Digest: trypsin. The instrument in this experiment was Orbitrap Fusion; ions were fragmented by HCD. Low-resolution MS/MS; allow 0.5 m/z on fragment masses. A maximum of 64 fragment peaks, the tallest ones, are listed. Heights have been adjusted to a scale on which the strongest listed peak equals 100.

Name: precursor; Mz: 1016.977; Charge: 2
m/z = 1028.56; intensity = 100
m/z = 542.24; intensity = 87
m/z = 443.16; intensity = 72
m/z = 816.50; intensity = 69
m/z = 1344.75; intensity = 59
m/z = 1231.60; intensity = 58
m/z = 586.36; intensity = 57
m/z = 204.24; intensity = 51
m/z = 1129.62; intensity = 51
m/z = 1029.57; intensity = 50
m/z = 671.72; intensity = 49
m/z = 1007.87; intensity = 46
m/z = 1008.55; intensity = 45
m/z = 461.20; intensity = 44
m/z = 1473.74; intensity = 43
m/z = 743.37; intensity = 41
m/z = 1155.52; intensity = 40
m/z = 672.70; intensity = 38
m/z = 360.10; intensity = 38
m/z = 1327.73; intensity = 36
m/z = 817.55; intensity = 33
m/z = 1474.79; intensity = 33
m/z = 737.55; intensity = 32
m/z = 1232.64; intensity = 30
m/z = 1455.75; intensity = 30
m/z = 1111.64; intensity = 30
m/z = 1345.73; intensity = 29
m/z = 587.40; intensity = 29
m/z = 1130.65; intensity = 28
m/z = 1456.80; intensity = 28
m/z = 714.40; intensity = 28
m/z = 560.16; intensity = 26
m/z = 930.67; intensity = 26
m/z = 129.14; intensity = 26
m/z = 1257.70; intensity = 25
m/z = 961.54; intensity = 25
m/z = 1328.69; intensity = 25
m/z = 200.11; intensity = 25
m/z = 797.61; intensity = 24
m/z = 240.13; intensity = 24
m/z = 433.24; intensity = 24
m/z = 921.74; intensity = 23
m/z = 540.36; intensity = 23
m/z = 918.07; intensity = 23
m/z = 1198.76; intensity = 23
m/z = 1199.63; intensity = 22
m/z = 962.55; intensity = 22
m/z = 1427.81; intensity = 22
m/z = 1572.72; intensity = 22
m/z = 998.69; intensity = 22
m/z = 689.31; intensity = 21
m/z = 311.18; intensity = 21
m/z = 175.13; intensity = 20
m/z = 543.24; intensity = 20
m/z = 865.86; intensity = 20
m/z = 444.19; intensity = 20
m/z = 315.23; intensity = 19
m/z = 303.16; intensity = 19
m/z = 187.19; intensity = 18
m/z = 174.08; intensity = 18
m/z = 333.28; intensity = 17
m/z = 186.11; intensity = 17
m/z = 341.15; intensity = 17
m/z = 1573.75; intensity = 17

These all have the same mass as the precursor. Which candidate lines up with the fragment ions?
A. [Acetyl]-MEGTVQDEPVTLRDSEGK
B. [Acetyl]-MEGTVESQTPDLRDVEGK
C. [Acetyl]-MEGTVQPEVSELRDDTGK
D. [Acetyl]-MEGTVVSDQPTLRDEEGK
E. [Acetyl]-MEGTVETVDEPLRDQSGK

B; [Acetyl]-MEGTVESQTPDLRDVEGK.

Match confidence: 0.99
Matched peaks: 129.14 [y1-H2O], 174.08 [b1], 186.11 [y2-H2O], 187.19 [y2-NH3], 204.24 [y2], 303.16 [b2], 315.23 [y3-H2O], 333.28 [y3], 360.10 [b3], 433.24 [a4], 443.16 [b4-H2O], 444.19 [b4-H2O 13C], 461.20 [b4], 542.24 [b5-H2O], 543.24 [b5-H2O 13C], 560.16 [b5], 689.31 [b6], 737.55 [y13^2], 816.50 [y7], 817.55 [y7 13C], 930.67 [y17^2], 1007.87 [parent-H2O^2], 1028.56 [y9], 1029.57 [y9 13C], 1111.64 [y10-H2O], 1129.62 [y10], 1130.65 [y10 13C], 1257.70 [y11], 1344.75 [y12], 1345.73 [y12 13C], 1455.75 [y13-H2O], 1456.80 [y13-H2O 13C], 1473.74 [y13], 1474.79 [y13 13C], 1572.72 [y14], 1573.75 [y14 13C]